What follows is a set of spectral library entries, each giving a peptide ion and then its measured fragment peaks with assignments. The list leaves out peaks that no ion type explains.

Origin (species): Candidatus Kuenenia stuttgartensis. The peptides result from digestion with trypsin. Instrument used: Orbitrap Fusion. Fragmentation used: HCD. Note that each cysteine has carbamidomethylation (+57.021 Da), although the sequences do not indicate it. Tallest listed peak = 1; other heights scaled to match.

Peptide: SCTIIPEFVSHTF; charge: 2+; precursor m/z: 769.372
120.081 0.46 <immonium F>
248.071 0.23 <b2>
331.109 0.44 <b3-H2O>
349.119 0.36 <b3>
434.206 0.21 <a4>
444.193 0.45 <b4-H2O>
462.204 0.21 <b4>
491.228 0.21 <y4>
590.294 0.25 <y5>
737.367 0.17 <y6>
945.450 0.23 <y8-H2O>
963.461 1.00 <y8>
1076.547 0.23 <y9>
Confidence in the match: very high, 99%

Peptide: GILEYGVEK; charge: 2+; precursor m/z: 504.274
129.103 0.06 <y1-H2O>
130.087 0.03 <y1-NH3>
136.077 0.04 <immonium Y>
143.119 1.00 <a2>
147.114 0.06 <y1>
171.114 0.26 <b2>
215.141 0.17 <int(LE-CO)>
221.094 0.03 <int(YG)>
243.136 0.17 <int(LE)>
258.147 0.21 <y2-H2O>
276.157 0.17 <y2>
284.199 0.06 <b3>
286.142 0.03 <int(GVE)>
320.163 0.05 <int(YGV)>
350.137 0.05 <int(EYG)>
375.226 0.06 <y3>
406.200 0.02 <int(LEY)>
419.224 0.03 <y7^2>
432.248 0.22 <y4>
449.206 0.09 <int(EYGV)>
463.222 0.06 <int(LEYG)>
577.302 0.02 <y5-H2O>
595.313 0.71 <y5>
706.346 0.14 <y6-H2O>
724.356 0.54 <y6>
819.431 0.02 <y7-H2O>
837.441 0.83 <y7>
Confidence in the match: very high, 99%

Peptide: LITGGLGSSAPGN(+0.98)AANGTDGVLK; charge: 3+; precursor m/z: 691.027
129.103 0.14 <y1-H2O>
143.119 0.13 <int(GL-CO)>
147.114 0.18 <y1>
155.082 0.13 <int(PG)>
171.114 0.17 <int(GL)>
199.182 0.49 <a2>
227.177 0.21 <b2>
260.198 0.20 <y2>
270.110 0.26 <int(PGN(+0.98))>
341.147 0.35 <int(APGN(+0.98))>
412.185 0.15 <int(PGN(+0.98)AA)>
416.289 0.26 <y4>
442.268 0.14 <b5>
607.807 1.00 <y13^2>
681.398 0.11 <b8-H2O>
689.385 0.42 <y7>
803.430 0.48 <y8>
839.467 0.25 <b10-H2O>
857.480 0.13 <b10>
874.468 0.64 <y9>
945.505 0.21 <y10>
1060.533 0.24 <y11>
1117.554 0.37 <y12>
1214.607 0.46 <y13>
Confidence in the match: very high, 99%